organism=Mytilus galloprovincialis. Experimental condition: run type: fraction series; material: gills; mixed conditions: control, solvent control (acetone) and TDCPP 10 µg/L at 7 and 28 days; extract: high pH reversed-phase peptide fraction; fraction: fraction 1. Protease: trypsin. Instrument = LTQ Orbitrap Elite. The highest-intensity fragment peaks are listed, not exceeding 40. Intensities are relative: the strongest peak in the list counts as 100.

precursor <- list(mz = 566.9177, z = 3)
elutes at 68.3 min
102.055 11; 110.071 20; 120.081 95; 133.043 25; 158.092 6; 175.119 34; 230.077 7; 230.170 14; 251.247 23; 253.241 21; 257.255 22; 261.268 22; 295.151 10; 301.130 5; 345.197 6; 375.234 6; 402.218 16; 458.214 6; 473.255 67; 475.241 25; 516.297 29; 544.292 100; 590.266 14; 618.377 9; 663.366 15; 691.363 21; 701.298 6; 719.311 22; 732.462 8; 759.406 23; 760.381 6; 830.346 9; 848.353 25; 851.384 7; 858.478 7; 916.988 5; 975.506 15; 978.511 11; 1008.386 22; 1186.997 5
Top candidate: (tmt)-DGAAFC(cam)EEDYHR (prob. 99%)
Chemical formula: C69[13C]4H104N19[15N]O25S; Theoretical neutral mass: 1697.7307 Da; Intensity explained: 76%; Bonds covered: 10 of 11; Source protein: LIM zinc-binding domain-containing protein (MGAL_10B092248A, A0A8B6FBW2); Organism: Mytilus galloprovincialis; Neutral mass: 1697.731 Da; Residues the ladder does not order: Y10-H11
Assigned peaks:
102.055  Imm-E
110.071  Imm-H
120.081  Imm-F
133.043  Imm-C(cam)
158.092  y1-NH3
175.119  y1
230.170  tag ion
295.151  y2-NH3
301.130  internal YH
345.197  b1
402.218  b2
458.214  y3-NH3
473.255  b3
475.241  y3
516.297  a4
544.292  b4
590.266  y4
663.366  a5
691.363  b5
701.298  y5-H2O
719.311  y5
830.346  y6-H2O
848.353  y6
851.384  b6
1008.386  y7